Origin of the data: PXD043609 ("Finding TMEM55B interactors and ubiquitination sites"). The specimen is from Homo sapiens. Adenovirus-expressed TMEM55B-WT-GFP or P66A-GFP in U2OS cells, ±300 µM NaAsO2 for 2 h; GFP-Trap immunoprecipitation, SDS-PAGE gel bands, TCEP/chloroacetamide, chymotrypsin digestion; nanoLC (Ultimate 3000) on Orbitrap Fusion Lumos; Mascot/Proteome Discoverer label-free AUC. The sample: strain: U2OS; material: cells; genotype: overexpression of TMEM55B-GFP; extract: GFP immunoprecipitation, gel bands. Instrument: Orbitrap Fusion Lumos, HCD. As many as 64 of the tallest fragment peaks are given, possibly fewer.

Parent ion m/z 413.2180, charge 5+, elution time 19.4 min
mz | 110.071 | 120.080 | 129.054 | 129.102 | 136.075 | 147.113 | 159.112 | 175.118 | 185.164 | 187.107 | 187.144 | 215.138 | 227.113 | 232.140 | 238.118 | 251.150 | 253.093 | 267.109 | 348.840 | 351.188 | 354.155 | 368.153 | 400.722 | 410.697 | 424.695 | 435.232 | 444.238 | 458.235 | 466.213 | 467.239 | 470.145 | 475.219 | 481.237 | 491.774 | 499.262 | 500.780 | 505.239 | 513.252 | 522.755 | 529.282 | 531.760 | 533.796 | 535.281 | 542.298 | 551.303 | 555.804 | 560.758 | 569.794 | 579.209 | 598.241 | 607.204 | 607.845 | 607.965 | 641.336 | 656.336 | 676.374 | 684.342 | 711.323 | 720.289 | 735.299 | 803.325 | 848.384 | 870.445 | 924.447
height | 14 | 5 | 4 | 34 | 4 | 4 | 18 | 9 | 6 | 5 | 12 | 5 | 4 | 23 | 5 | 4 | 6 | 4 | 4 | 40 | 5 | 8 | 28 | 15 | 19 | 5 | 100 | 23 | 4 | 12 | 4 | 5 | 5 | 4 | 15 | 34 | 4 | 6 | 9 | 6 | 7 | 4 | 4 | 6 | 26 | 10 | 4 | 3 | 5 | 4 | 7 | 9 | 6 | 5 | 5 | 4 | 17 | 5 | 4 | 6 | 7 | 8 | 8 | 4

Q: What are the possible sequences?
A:
* IKGC[Carbamidomethyl]HDHLTLSVSRPEGR (0.98)

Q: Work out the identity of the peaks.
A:
ion	m/z
y8^2	444.24
y6^2	351.19
y9^2	500.78
y7^2	400.72
y10^2	551.30
y2	232.14
y4	458.24
b7^2	424.70
internal SV-28	159.11
y6-17	684.34
immonium H	110.07
internal LT-28	187.14
y1	175.12
y11^2	607.85
b9-18^2	522.76
y8-17	870.45
b7	848.38
b9^2	531.76
internal HD	253.09
y10-18^2	542.30
y8-18^2	435.23
b8^2	481.24
b6	711.32
internal SV	187.11
internal LT	215.14
internal HL	251.15
y9-18^2	491.77
y14^3	535.28
internal GC[Carbamidomethyl]HD	470.15
y12^2	676.37

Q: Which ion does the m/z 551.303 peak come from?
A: That peak, m/z 551.303, is y10^2: the last 10 residues (TLSVSRPEGR), charge 2+.

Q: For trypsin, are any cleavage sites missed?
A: 1, on the C-terminal side of K2.